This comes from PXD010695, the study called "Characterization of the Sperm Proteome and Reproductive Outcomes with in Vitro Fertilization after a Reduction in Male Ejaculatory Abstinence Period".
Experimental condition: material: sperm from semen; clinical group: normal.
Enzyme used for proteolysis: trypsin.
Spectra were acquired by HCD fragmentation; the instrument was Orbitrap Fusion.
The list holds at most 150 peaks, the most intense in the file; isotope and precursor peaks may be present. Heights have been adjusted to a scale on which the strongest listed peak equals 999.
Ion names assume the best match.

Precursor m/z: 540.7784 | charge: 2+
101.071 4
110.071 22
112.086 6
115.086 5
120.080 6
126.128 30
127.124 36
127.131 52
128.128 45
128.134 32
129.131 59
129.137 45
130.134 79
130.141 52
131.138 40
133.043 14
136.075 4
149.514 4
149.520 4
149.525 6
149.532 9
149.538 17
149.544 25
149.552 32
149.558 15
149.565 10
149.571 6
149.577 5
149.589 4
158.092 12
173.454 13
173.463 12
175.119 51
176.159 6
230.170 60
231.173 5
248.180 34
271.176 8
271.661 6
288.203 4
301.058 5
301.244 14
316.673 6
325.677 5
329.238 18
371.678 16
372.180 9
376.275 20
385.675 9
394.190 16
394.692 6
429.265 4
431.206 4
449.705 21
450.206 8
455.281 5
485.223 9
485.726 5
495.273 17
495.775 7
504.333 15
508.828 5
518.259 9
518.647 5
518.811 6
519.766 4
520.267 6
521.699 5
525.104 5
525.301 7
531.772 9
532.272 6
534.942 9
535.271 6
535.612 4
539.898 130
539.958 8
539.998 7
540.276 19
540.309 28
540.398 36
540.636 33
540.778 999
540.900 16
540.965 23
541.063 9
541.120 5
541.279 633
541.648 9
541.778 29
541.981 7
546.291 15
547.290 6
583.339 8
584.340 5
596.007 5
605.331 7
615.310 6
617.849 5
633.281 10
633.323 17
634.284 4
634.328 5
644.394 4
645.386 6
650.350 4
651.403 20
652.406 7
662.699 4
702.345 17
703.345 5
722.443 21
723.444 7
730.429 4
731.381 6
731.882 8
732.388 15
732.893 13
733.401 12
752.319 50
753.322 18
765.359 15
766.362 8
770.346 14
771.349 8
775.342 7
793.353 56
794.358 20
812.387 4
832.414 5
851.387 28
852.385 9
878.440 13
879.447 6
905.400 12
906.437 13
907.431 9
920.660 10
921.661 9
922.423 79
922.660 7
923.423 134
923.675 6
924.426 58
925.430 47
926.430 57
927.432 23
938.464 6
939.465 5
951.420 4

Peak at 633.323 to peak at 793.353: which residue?
Subtraction gives 160.030, which matches the residue mass of cysteine (C) with carbamidomethylation (160.031).

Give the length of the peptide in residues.
The peptide has 7 residues.

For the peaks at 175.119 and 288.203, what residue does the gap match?
The separation is 113.084, consistent with leucine or isoleucine (L/I) at residue mass 113.084.

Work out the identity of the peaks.
175.12: y1 +R
288.20: y2 +I
535.27: y4 +SC[+57.0215]
752.32: y6 +GC[+57.0215]
329.24: b1 +[+229.1629]-V
546.29: b3 +GC[+57.0215]
633.32: b4 +S
793.35: b5 +C[+57.0215]
906.44: b6 +I
158.09: y1-NH3
271.18: y2-NH3
431.21: y3-NH3
615.31: b4-H2O
775.34: b5-H2O
301.24: a1
605.33: a4
765.36: a5
878.44: a6
531.77: precursor-H2O++
540.78: precursor++
112.09: imm R-NH3
133.04: imm C(cam)
230.17: tag ion
126.13: reporter
127.12: reporter
127.13: reporter
128.13: reporter
128.13: reporter
129.13: reporter
129.14: reporter
130.13: reporter
130.14: reporter
131.14: reporter
231.17: tag ion isotope
532.27: precursor-H2O++ isotope
547.29: b3 isotope
634.33: b4 isotope
753.32: y6 isotope
766.36: a5 isotope
794.36: b5 isotope
879.45: a6 isotope

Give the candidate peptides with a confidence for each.
- [+229.1629]-VGC[+57.0215]SC[+57.0215]IR (confident, 99%)

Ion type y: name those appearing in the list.
y1, y2, y4 and y6.